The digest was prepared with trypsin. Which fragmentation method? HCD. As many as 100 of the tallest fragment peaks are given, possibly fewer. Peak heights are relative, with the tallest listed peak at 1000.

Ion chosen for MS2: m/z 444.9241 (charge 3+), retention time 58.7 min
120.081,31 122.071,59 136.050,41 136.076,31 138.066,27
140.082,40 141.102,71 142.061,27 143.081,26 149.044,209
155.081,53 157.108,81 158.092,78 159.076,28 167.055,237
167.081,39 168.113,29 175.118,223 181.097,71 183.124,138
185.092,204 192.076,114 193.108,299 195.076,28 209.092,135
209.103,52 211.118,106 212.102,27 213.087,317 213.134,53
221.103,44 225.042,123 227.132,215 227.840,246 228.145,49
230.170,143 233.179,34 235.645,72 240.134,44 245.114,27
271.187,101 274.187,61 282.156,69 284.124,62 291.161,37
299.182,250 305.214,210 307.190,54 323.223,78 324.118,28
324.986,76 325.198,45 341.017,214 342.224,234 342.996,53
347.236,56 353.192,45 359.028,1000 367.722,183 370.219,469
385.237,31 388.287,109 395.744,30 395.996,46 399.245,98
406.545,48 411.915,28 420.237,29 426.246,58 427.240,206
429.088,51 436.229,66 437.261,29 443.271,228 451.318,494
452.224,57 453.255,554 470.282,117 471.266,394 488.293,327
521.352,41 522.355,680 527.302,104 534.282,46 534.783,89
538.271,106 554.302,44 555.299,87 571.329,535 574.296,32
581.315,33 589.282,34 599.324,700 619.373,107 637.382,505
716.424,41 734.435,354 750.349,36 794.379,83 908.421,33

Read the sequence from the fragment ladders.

Precursor m/z = 444.9241, charge = 3+, neutral mass = 1331.750 Da.

Here is the y series, read from the C-terminus and starting from water plus a proton (19.018):
y1 451.318: +432.300 = K(+304.21)
y2 522.355: +71.037 = A
y3 637.382: +115.027 = D
y4 734.435: +97.053 = P
Final y -> MH+: 598.32 = a gap of unknown composition

b ladder as read from the N-terminus, with a proton (1.007) as the base:
b2 228.145: +227.138 = a mass that would fit A + R, or L/I + N, or Q + V
b3 299.182: +71.037 = A
b4 370.219: +71.037 = A
b5 471.266: +101.047 = T
b6 599.324: +128.058 = Q

Partial sequence: (227.138 Da)AATQPDAK(+304.21).

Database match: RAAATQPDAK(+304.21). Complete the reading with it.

RA accounts for the 227.138 gap (calc. 227.138).
The whole peptide comes to 1331.748 Da, against 1331.750 measured.

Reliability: high, 99%
Explained peaks:
b6	599.324
y2	522.355
b5-H2O	453.255
a6	571.329
y3	637.382
y1	451.318
b4	370.219
b5	471.266
y4	734.435
b3	299.182
a4	342.224
a5	443.271
b5-H2O 2+	227.132
cleaved tag	305.214
y4 2+	367.722
y3-H2O	619.373
b2-NH3	211.118
a3	271.187
b8-NH3	794.379
b3-NH3	282.156
internal-PDA	284.124
b2	228.145
b4-NH3	353.192
y4-H2O	716.424
b6-H2O 2+	291.161
b6-H2O	581.315